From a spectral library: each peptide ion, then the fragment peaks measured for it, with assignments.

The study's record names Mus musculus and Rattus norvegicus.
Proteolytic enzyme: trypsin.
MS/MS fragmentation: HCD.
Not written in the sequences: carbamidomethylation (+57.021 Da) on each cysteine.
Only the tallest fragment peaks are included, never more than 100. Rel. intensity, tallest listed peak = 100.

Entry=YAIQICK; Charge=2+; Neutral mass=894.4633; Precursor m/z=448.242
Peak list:
136.08 ... 100 = immonium Y
207.11 ... 44 = a2
307.14 ... 35 = y2
420.23 ... 21 = y3
661.37 ... 19 = y5
235.11 ... 17 = b2
531.26 ... 14 = y4-17
548.29 ... 13 = y4
129.10 ... 13 = y1-18
732.41 ... 13 = y6
242.15 ... 12 = IQ internal
313.19 ... 11 = AIQ internal
237.16 ... 11
120.08 ... 10
175.12 ... 10
147.11 ... 9 = y1
225.16 ... 9
206.03 ... 8
530.28 ... 7 = y4-18
322.19 ... 7
110.07 ... 7
119.05 ... 7
211.01 ... 6
187.15 ... 5
130.09 ... 5 = y1-17
213.01 ... 5
274.12 ... 5 = IC internal
159.11 ... 5
289.13 ... 5 = y2-18
157.13 ... 4 = AI-28 internal
101.07 ... 4 = immonium Q
131.12 ... 4
362.03 ... 3
133.04 ... 3 = immonium C(cam)
290.12 ... 3 = y2-17
574.23 ... 3
147.05 ... 3
197.13 ... 3
185.13 ... 3 = AI internal
355.24 ... 3 = IQI internal
158.09 ... 2
402.18 ... 2 = QIC internal
707.38 ... 2
246.13 ... 2 = IC-28 internal
179.04 ... 2
187.11 ... 2
162.09 ... 2
575.34 ... 2
201.12 ... 2
189.09 ... 2
159.09 ... 2
143.12 ... 2
115.09 ... 2
100.11 ... 2
361.03 ... 2
173.13 ... 2
426.27 ... 2 = AIQI internal
224.14 ... 2
451.23 ... 2
183.15 ... 2
385.16 ... 2
176.02 ... 2
183.11 ... 2
536.24 ... 2
360.03 ... 2
427.99 ... 2
710.42 ... 2
215.14 ... 2
169.13 ... 2
225.12 ... 1
626.34 ... 1
214.16 ... 1 = IQ-28 internal
224.04 ... 1
348.19 ... 1 = b3
167.09 ... 1
272.11 ... 1
257.10 ... 1
191.12 ... 1
302.77 ... 1
196.14 ... 1
102.06 ... 1
272.17 ... 1
118.09 ... 1
129.07 ... 1
574.34 ... 1
226.16 ... 1
126.06 ... 1
431.21 ... 1
141.10 ... 1
112.09 ... 1
116.07 ... 1
226.12 ... 1
570.31 ... 1
199.11 ... 1
217.08 ... 1
307.19 ... 1
195.00 ... 1
181.03 ... 1
//
Estimated probability: 0.95
Alternatives: YALQICK (0.05)

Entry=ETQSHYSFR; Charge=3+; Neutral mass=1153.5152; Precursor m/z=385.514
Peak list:
657.29 ... 100
593.29 ... 85
180.10 ... 57
510.26 ... 48
175.12 ... 44 = y1
353.69 ... 42
572.28 ... 40 = y4
129.10 ... 34
488.24 ... 29
381.22 ... 28
147.11 ... 28
157.13 ... 25
492.25 ... 24
409.22 ... 23 = y3
185.13 ... 23
140.07 ... 21
110.07 ... 21 = immonium H
454.21 ... 20 = y7-17(2+)
130.09 ... 20
120.08 ... 18 = immonium F
294.18 ... 16
197.13 ... 15
355.18 ... 15 = y5(2+)
587.31 ... 14
261.13 ... 14
201.12 ... 13
277.09 ... 13
225.10 ... 13
262.14 ... 13
136.08 ... 12 = immonium Y
398.69 ... 12 = y6(2+)
158.09 ... 11 = y1-17
185.09 ... 10
336.13 ... 10
101.07 ... 9 = immonium Q
297.15 ... 8
272.17 ... 8
364.12 ... 8
169.14 ... 8
709.34 ... 8 = y5
167.08 ... 7
102.06 ... 7 = a1
576.27 ... 6
213.09 ... 6 = b2-18
195.08 ... 6
302.80 ... 6
311.15 ... 5
322.19 ... 5 = y2
566.27 ... 5
232.14 ... 5
373.17 ... 5
276.17 ... 5
445.20 ... 5
493.18 ... 5
129.07 ... 5
112.09 ... 5 = immonium R-17
431.24 ... 5
302.76 ... 4
453.72 ... 4 = y7-18(2+)
367.24 ... 4
815.12 ... 4
173.13 ... 4
474.23 ... 4
621.29 ... 4
391.19 ... 4
207.11 ... 4
360.20 ... 4
212.50 ... 4
520.24 ... 4
796.36 ... 4
212.95 ... 4
154.63 ... 4
323.14 ... 4
226.12 ... 4
119.08 ... 3
302.62 ... 3
244.13 ... 3
208.07 ... 3
445.77 ... 3
126.65 ... 3
117.95 ... 3
//
Estimated probability: 0.99